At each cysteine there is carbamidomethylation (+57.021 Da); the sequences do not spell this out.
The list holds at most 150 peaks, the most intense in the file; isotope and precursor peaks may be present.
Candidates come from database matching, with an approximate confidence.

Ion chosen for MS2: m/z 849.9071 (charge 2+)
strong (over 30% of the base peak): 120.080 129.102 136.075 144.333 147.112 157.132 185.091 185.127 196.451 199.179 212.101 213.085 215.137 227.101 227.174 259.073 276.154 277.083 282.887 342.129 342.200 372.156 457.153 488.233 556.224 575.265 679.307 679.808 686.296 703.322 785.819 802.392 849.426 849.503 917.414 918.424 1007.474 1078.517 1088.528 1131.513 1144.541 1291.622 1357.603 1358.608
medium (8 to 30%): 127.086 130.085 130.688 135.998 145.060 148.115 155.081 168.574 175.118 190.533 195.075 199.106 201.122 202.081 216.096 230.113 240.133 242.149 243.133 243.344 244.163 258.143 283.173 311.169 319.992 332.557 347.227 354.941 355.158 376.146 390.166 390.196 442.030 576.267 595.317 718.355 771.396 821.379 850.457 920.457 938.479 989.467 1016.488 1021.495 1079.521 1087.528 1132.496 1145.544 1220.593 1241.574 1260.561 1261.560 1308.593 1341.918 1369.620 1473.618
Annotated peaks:
| m/z | ion |
|---|---|
| 147.11 | y1 |
| 276.15 | y2 |
| 488.23 | y4 |
| 575.27 | y5 |
| 703.32 | y6 |
| 802.39 | y7 |
| 917.41 | y8 |
| 1016.49 | y9 |
| 1131.51 | y10 |
| 1260.56 | y11 |
| 1357.60 | y12 |
| 679.31 | y12++ |
| 227.17 | b2 |
| 342.20 | b3 |
| 129.10 | y1-H2O |
| 130.09 | y1-NH3 |
| 258.14 | y2-H2O |
| 686.30 | y6-NH3 |
| 199.18 | a2 |
| 342.13 | internal-DPE |
| 457.15 | internal-DPED |
| 556.22 | internal-PEDVD |
| 148.12 | y1 13C |
| 576.27 | y5 13C |
| 679.81 | y12++ 13C |
| 918.42 | y8 13C |
| 1261.56 | y11 13C |
| 1358.61 | y12 13C |
Peptide matches:
1. LLDPEDVDVQSPDEK - 99%
Modified residues: none
Molecular formula: C72H115N17O30
Mass error: +0.0 ppm
Intensity explained: 42%
Protein: Dystonin (DST, A0A671WQE1)
Protein's organism: Sparus aurata
Precursor neutral mass: 1697.800 Da
Order not fixed by the main ion series: P12-D13

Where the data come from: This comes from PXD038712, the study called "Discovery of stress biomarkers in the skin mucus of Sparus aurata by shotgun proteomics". Origin (species): Sparus aurata. Sample details: material: skin mucus; treatment: repeated net-handling. Proteolytic enzyme: trypsin. Acquisition instrument: Q Exactive.